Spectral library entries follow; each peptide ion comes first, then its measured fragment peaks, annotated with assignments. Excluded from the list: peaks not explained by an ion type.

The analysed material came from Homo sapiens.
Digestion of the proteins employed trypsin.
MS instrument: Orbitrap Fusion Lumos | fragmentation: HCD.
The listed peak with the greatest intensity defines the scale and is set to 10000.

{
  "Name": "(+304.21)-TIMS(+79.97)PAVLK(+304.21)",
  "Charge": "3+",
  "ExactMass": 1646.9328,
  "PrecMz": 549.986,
  "MZ": [141.102,169.097,185.164,213.159,265.058,268.165,282.705,305.214,336.094,406.262,416.284,451.319,491.351,501.335,519.346,564.403,650.386,663.471,719.407,734.508,816.459,817.383,887.496,957.479,985.473,986.565],
  "h": [249,395,293,140,108,189,212,265,185,931,146,6450,175,259,2788,10000,1085,2869,6763,890,408,178,2164,146,750,656],
  "label": ["int PA-CO","int PA","int VL-CO","int VL","int S(+79.97)P","int PAV","y2 2+","tag ion","int S(+79.97)PA","b1","y5 2+","y1","a2","b2-H2O","b2","y2","b3","y3","b4-H3PO4","y4","b5-H3PO4","b4","b6-H3PO4","a6","b6","b7-H3PO4"]
}
Confidence: high, 99%